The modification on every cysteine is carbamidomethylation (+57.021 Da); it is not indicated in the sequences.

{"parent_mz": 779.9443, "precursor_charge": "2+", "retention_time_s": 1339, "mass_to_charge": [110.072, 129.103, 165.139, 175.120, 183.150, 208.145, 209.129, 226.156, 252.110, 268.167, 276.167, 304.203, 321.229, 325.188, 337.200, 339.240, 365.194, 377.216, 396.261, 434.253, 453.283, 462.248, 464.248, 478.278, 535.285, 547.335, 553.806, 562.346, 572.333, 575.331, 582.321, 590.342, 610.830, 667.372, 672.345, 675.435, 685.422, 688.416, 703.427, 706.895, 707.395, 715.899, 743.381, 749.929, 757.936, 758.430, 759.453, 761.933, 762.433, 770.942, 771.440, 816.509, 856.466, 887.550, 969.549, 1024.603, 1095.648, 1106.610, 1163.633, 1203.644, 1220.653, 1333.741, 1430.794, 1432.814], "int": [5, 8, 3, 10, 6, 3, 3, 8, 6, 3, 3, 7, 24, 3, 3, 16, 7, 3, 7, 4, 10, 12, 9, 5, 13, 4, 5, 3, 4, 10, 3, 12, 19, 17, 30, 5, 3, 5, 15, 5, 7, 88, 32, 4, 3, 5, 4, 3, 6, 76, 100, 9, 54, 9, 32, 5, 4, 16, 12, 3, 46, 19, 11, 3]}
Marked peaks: 175.120 y_1+, 276.167 y_2+, 377.216 y_3+, 464.248 y_4+, 535.285 y_5+, 672.345 y_6+, 743.381 y_7+, 856.466 y_8+, 969.549 y_9+, 1106.610 y_10+, 553.806 y_10++, 1163.633 y_11+, 582.321 y_11++, 1220.653 y_12+, 610.830 y_12++, 1333.741 y_13+, 667.372 y_13++, 1430.794 y_14+, 715.899 y_14++, 226.156 b_2+, 339.240 b_3+, 396.261 b_4+, 453.283 b_5+, 590.342 b_6+, 703.427 b_7+, 816.509 b_8+, 887.550 b_9+, 1024.603 b_10+, 1095.648 b_11+, 706.895 y_14-H2O++, 208.145 b_2-H2O+, 209.129 b_2-NH3+, 321.229 b_3-H2O+, 572.333 b_6-H2O+, 685.422 b_7-H2O+, 562.346 a_6+, 675.435 a_7+, 770.942 parent-H2O++, 771.440 parent-NH3++, 252.110 GGH internal, 268.167 PIG internal, 325.188 PIGG internal, 365.194 IGGH internal, 462.248 PIGGH internal, 575.331 PIGGHI internal, 110.072 H immonium, 707.395 y_14-H2O++ 13C
Matches: {"KPIGGHILAHASTTR": "near certain"}
Modified residues: none
Mass error: +0.1 ppm
Intensity explained: 91%
Cleavages seen: 14 of 14
Observed mass: 1557.874 Da
Residues whose order the peaks leave open: none

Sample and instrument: The specimen is from Homo sapiens. Proteins were proteolysed with trypsin. The peptide ions were fragmented by HCD.